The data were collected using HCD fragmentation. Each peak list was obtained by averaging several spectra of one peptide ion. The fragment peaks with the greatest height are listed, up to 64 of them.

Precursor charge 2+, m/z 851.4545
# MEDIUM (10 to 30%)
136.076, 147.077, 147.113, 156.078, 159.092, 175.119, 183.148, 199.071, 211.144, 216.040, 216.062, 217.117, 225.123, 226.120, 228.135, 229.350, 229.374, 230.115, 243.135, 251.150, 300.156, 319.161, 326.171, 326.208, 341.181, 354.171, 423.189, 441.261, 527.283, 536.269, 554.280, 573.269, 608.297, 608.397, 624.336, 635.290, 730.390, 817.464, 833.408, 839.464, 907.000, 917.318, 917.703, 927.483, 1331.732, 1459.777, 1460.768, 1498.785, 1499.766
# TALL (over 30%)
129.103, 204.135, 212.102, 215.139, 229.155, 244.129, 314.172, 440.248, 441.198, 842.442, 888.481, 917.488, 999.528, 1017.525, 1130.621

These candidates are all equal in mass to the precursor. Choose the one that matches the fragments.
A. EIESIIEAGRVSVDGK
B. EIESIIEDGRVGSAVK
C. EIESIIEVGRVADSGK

A fits best. b and y ions with a match: 11 for A, 7 for B and 9 for C.

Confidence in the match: secure, 99%
Labelled peaks:
y1-H2O+	129.10
y1+	147.11
y2+	204.14
a2+	215.14
b2-H2O+	225.12
b2+	243.14
internal IEA	314.17
y3+	319.16
b3-H2O+	354.17
b4-H2O+	441.20
b5-H2O+	554.28
y14++	730.39
y8+	817.46
p-H2O++	842.44
y9+	888.48
y10-H2O+	999.53
y10+	1017.53
y11+	1130.62
y14+	1459.78
y14+ 13C	1460.77
b14+	1498.79
b14+ 13C	1499.77